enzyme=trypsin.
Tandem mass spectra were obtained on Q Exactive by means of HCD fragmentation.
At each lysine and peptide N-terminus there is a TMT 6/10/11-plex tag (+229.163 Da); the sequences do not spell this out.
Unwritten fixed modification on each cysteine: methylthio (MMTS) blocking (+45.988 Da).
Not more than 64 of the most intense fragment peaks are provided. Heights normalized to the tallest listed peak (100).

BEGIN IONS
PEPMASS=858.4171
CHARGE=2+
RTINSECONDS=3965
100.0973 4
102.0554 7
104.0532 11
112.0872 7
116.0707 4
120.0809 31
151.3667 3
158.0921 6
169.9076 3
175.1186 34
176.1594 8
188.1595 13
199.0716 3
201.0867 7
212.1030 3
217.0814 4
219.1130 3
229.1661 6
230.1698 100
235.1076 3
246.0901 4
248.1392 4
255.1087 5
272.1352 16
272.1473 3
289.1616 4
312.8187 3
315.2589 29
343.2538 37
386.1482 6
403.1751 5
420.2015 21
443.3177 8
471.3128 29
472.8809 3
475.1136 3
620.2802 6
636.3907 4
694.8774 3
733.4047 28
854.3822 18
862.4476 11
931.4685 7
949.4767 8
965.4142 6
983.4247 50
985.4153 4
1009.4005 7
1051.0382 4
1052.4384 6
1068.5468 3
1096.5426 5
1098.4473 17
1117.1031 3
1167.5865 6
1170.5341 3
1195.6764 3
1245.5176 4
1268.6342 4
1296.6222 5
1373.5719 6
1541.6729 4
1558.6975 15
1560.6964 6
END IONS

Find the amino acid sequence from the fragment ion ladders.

The precursor has m/z 858.4171 and charge 2+, which gives a neutral mass of 1714.820 Da.

y series, reading in from the C-terminus, initial value water plus a proton (19.018):
y1 175.1186: +156.1008 = R
y2 289.1616: +114.0430 = N
y3 420.2015: +131.0399 = M
y5 620.2802: +200.0787 = a gap that may be A + E (this step gives no order)
y7 854.3822: +234.1020 = a gap that may be A + Y, or F + S, or H + P (this step gives no order)
y8 983.4247: +129.0425 = E
y9 1098.4473: +115.0226 = perhaps D
y10 1245.5176: +147.0703 = F
y11 1373.5719: +128.0543 = Q
The gap from the last y ion to the whole peptide (MH+) is 342.26, which corresponds to L/I with the terminal +229.16

The b-ion series, read from the N-terminus, with a start of 1.007 (one proton):
b1 343.2538: +342.2465 = L/I with the terminal +229.16
b2 471.3128: +128.0590 = Q
b4 733.4047: +262.0919 = a gap that may be C(+45.99) + L/I, or D + F, or M + M (this step gives no order)
b5 862.4476: +129.0429 = E
b6 949.4767: +87.0291 = S
b7 1096.5426: +147.0659 = F
b8 1167.5865: +71.0439 = A
b9 1296.6222: +129.0357 = E
Last b ion to whole peptide (MH+, less water): 401.19 = a stretch of undetermined residues

From these steps alone: LQF(115.0226 Da)ESFAEMNR. Read L as L or I.

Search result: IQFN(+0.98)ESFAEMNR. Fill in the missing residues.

N(+0.98) weighs 115.027, for the gap of 115.0226.
Calculated mass 1714.819 Da; observed 1714.820 Da.

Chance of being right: 0.99
What each peak is:
* 175.1186 = y1+
* 289.1616 = y2+
* 420.2015 = y3+
* 620.2802 = y5+
* 854.3822 = y7+
* 983.4247 = y8+
* 1098.4473 = y9+
* 1245.5176 = y10+
* 1373.5719 = y11+
* 343.2538 = b1+
* 471.3128 = b2+
* 733.4047 = b4+
* 862.4476 = b5+
* 949.4767 = b6+
* 1096.5426 = b7+
* 1167.5865 = b8+
* 1296.6222 = b9+
* 158.0921 = y1-NH3+
* 272.1352 = y2-NH3+
* 403.1751 = y3-NH3+
* 965.4142 = y8-H2O+
* 931.4685 = b6-H2O+
* 315.2589 = a1+
* 443.3177 = a2+
* 1068.5468 = a7+
* 1268.6342 = a9+
* 199.0716 = int. ES-H2O
* 201.0867 = int. AE
* 217.0814 = int. ES
* 219.1130 = int. FA
* 235.1076 = int. SF
* 246.0901 = int. MN
* 102.0554 = immonium E
* 104.0532 = immonium M
* 112.0872 = immonium R-NH3
* 120.0809 = immonium F
* 230.1698 = intact tag